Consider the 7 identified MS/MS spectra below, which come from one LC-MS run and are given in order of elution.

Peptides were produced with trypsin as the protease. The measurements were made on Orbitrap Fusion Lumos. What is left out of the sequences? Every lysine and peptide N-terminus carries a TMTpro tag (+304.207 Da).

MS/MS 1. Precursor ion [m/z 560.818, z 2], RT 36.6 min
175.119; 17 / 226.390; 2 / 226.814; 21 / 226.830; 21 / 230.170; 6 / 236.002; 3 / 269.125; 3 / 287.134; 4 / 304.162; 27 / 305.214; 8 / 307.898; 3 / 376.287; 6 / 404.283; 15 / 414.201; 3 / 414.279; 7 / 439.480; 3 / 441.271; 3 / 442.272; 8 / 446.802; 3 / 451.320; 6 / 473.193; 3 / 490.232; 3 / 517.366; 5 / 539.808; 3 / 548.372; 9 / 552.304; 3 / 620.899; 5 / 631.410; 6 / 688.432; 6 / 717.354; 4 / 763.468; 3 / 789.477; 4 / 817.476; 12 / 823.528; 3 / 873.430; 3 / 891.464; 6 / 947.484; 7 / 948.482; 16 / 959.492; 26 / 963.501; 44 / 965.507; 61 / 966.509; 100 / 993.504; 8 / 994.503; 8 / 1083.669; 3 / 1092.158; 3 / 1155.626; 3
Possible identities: {"VINGEER": "99%"}
Peaks accounted for: 175.119 (y1), 304.162 (y2), 717.354 (y6), 404.283 (b1), 517.366 (b2), 631.410 (b3), 688.432 (b4), 817.476 (b5), 287.134 (y2-NH3), 376.287 (a1), 789.477 (a5), 552.304 (p-NH3++), 414.201 (internal INGE), 305.214 (tag ion)

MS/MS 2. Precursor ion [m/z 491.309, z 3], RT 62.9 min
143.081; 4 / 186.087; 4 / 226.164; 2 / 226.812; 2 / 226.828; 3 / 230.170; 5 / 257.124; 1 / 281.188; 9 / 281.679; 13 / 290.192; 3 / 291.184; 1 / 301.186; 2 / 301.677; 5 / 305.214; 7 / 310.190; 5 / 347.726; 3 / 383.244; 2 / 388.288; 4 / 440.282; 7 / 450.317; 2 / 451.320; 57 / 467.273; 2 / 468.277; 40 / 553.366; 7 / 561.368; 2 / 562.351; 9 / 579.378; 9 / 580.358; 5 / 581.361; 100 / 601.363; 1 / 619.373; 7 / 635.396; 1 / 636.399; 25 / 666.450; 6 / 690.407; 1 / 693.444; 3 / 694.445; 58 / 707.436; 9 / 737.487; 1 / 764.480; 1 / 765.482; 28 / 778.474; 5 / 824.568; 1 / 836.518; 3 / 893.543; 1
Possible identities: {"YLIAAGQK": "99%"}
Peaks accounted for: 451.320 (y1), 226.164 (y1++), 579.378 (y2), 290.192 (y2++), 636.399 (y3), 707.436 (y4), 778.474 (y5), 468.277 (b1), 581.361 (b2), 694.445 (b3), 765.482 (b4), 836.518 (b5), 893.543 (b6), 561.368 (y2-H2O), 562.351 (y2-NH3), 281.679 (y2-NH3++), 619.373 (y3-NH3), 310.190 (y3-NH3++), 690.407 (y4-NH3), 440.282 (a1), 553.366 (a2), 666.450 (a3), 737.487 (a4), 143.081 (internal AA), 186.087 (internal GQ), 257.124 (internal AGQ), 305.214 (tag ion)

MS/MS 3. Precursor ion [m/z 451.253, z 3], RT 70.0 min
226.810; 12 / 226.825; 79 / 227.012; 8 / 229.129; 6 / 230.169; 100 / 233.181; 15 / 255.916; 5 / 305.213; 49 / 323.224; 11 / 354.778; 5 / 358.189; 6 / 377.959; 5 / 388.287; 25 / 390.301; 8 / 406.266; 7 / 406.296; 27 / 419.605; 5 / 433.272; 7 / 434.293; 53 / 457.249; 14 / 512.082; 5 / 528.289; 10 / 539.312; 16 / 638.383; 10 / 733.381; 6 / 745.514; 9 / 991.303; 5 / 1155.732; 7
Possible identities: {"FSVWAPNAR": "90%"}
Peaks accounted for: 457.249 (y4), 229.129 (y4++), 528.289 (y5), 539.312 (b2), 638.383 (b3), 305.213 (tag ion)

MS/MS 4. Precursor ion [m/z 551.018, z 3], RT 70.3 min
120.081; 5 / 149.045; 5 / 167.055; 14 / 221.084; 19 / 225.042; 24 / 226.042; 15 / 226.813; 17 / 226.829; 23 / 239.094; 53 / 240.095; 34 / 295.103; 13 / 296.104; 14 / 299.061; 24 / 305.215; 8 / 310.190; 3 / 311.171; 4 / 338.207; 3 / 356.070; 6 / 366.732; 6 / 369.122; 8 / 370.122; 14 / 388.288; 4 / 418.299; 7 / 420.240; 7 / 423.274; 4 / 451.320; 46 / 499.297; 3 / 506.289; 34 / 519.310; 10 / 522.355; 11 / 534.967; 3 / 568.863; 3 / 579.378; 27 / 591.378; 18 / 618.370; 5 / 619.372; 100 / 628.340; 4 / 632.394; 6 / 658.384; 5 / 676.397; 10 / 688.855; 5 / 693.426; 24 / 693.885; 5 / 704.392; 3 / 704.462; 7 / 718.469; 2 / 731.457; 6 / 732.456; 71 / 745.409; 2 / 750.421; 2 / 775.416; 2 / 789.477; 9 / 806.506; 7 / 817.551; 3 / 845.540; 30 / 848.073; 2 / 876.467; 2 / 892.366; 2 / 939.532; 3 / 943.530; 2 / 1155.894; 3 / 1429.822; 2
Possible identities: {"SNILIINGAK": "99%"}
Peaks accounted for: 451.320 (y1), 522.355 (y2), 579.378 (y3), 693.426 (y4), 806.506 (y5), 506.289 (b2), 619.372 (b3), 732.456 (b4), 845.540 (b5), 676.397 (y4-NH3), 789.477 (y5-NH3), 591.378 (a3), 704.462 (a4), 817.551 (a5), 305.215 (tag ion)

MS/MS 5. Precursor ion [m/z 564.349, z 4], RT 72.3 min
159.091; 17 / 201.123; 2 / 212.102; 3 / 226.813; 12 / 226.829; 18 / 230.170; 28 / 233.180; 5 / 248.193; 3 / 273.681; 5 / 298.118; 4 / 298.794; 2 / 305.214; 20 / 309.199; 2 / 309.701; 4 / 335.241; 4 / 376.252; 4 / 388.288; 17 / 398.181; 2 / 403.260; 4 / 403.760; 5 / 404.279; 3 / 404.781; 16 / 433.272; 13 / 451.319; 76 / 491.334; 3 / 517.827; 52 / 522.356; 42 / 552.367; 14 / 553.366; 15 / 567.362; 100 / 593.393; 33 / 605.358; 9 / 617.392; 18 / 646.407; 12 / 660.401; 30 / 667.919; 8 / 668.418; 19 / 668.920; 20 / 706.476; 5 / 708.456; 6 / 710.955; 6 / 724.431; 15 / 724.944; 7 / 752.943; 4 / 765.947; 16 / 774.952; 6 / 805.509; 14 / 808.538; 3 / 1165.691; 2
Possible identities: {"AKPEVWQTLAAK": "99%"}
Peaks accounted for: 451.319 (y1), 522.356 (y2), 593.393 (y3), 706.476 (y4), 376.252 (b1), 404.781 (b2++), 517.827 (b4++), 567.362 (b5++), 660.401 (b6++), 724.431 (b7++), 774.952 (b8++), 765.947 (b8-H2O++), 159.091 (immonium W), 305.214 (tag ion)

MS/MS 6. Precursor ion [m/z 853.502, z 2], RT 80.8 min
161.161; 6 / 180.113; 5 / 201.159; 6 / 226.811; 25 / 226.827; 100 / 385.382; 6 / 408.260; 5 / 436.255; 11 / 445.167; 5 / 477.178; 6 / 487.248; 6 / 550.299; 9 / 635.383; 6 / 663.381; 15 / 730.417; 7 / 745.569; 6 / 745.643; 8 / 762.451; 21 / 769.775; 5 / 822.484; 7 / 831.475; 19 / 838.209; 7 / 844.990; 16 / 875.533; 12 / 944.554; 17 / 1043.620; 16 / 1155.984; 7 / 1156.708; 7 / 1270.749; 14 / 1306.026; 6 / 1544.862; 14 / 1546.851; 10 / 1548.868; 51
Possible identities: {"MNIVITGGTGLIGR": "90%"}
Peaks accounted for: 730.417 (y8), 831.475 (y9), 944.554 (y10), 1043.620 (y11), 1156.708 (y12), 1270.749 (y13), 436.255 (b1), 550.299 (b2), 663.381 (b3), 762.451 (b4), 875.533 (b5), 408.260 (a1), 635.383 (a3), 844.990 (p-NH3++)

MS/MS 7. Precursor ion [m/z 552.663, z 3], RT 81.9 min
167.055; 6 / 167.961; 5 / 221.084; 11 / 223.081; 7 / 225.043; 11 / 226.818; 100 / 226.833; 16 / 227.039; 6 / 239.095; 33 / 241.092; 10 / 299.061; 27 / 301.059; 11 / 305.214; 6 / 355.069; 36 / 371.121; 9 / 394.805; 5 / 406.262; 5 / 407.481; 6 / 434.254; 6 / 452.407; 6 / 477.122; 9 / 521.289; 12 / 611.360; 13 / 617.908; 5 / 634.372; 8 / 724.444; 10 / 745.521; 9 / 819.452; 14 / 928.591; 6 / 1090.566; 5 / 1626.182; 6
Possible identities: {"ESIGQLISVLHR": "99%"}
Peaks accounted for: 611.360 (y5), 724.444 (y6), 434.254 (b1), 521.289 (b2), 634.372 (b3), 819.452 (b5), 406.262 (a1), 305.214 (tag ion)